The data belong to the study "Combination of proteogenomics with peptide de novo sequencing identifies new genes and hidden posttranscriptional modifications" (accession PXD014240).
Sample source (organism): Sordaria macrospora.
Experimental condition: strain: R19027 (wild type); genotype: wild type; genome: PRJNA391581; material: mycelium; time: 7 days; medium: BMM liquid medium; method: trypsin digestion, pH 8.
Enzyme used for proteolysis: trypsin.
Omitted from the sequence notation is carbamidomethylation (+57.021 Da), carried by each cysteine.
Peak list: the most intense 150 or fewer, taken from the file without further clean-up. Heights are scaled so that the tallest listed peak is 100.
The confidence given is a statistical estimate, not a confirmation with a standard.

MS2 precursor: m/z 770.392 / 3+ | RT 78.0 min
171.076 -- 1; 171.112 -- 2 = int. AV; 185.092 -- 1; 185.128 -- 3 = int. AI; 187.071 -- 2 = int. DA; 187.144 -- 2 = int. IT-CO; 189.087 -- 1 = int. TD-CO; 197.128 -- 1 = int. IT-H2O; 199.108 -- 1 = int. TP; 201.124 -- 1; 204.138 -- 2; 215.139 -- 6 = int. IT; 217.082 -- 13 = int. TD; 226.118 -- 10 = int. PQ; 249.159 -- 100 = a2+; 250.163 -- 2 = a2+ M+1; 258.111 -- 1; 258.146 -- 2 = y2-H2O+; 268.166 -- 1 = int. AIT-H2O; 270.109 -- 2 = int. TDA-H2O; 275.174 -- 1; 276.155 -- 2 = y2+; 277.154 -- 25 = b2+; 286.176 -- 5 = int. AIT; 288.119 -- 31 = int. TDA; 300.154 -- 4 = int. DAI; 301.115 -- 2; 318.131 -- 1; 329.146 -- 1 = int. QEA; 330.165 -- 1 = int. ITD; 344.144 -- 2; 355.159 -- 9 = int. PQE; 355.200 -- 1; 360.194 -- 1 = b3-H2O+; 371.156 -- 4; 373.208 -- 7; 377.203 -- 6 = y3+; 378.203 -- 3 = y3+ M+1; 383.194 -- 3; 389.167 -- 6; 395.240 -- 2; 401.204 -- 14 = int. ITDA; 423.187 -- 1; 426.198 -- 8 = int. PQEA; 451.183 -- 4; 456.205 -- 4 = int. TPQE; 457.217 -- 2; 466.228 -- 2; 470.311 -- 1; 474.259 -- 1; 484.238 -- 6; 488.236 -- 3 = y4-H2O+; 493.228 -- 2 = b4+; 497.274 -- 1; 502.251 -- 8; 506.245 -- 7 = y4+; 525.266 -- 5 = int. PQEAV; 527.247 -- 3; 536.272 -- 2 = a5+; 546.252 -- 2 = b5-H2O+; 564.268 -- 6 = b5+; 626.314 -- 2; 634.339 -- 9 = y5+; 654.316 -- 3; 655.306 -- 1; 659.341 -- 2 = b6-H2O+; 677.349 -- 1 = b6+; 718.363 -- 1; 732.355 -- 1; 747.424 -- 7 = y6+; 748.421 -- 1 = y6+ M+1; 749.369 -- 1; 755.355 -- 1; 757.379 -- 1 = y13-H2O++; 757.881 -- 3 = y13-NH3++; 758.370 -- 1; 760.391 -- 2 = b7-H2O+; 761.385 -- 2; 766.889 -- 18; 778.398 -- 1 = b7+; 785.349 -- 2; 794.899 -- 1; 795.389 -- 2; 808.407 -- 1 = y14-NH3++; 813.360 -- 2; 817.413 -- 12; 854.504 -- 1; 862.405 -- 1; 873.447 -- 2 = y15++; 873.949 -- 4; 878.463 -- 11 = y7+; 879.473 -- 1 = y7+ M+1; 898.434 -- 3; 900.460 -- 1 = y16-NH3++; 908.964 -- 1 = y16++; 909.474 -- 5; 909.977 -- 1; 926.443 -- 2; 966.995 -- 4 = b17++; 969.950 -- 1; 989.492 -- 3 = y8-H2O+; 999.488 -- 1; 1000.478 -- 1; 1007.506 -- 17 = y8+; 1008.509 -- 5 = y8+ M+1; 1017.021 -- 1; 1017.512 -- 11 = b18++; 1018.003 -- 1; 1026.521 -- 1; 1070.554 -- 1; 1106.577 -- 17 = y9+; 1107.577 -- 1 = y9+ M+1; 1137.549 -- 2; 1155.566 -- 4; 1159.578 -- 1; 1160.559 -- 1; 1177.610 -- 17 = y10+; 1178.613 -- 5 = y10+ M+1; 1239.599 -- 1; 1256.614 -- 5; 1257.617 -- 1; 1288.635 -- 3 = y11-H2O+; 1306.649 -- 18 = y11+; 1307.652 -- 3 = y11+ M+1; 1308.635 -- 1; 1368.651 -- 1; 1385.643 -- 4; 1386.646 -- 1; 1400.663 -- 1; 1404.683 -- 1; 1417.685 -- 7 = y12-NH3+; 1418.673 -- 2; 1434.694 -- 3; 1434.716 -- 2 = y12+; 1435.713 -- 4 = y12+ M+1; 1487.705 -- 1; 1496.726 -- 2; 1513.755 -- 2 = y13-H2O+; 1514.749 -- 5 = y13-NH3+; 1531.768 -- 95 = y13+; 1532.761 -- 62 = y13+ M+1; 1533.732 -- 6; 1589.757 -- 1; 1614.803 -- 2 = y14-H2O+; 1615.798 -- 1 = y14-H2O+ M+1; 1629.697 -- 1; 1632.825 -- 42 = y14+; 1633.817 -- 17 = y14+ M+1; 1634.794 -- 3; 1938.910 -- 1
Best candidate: YITDAITPQEAVEMLKETEK
How sure: 99%
Modifications: none; Share of listed intensity explained: 79%; Bond coverage: 16 of 19; Source protein: Mandelate racemase/muconate lactonizing enzyme C-terminal domain-containing protein (SMACR_03881, A0A8S8ZP60); Protein positions: 155-174; Precursor neutral mass: 2308.154 Da; Order not fixed by the main ion series: Y1-I2, T3-D4, E19-K20